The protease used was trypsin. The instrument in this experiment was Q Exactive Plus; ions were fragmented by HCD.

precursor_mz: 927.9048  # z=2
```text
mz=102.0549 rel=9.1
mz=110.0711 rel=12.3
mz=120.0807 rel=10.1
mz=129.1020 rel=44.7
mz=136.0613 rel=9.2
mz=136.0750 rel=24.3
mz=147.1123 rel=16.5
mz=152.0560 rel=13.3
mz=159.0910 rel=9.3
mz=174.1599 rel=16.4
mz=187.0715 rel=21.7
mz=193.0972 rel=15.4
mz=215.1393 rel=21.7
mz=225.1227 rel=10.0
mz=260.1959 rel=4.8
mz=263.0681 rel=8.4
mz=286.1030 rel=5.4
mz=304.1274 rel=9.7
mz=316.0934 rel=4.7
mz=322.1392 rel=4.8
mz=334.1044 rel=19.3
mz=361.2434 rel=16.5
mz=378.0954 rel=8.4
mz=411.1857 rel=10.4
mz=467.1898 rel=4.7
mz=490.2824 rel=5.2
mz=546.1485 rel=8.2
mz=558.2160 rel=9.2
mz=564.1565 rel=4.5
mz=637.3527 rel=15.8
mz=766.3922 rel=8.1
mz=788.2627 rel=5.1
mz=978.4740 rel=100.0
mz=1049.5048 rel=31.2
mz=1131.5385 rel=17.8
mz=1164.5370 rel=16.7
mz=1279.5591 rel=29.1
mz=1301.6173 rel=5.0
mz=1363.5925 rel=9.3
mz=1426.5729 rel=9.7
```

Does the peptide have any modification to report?
Yes. Mods: oxidation on M5.

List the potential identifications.
1) ELGEM[Oxidation]DDAPDEFETLK 99%

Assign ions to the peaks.
147.1123 y1 | 260.1959 y2 | 361.2434 y3 | 490.2824 y4 | 637.3527 y5 | 766.3922 y6 | 978.4740 y8 | 1049.5048 y9 | 1164.5370 y10 | 1279.5591 y11 | 129.1020 y1-H2O | 225.1227 b2-H2O | 411.1857 b4-H2O | 558.2160 b5-H2O | 102.0549 a1 | 215.1393 a2 | 187.0715 GE internal | 263.0681 M[Oxidation]D internal | 316.0934 GEM[Oxidation]-H2O internal | 334.1044 GEM[Oxidation] internal | 378.0954 M[Oxidation]DD internal | 120.0807 imm F

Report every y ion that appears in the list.
y1, y2, y3, y4, y5, y6, y8, y9, y10 and y11.

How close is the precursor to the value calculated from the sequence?
Compared with the calculated m/z (927.9011), the error amounts to +4.0 ppm.

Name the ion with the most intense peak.
Peak at m/z 978.4740, assigned y8: the last 8 residues (PDEFETLK), charge 1+.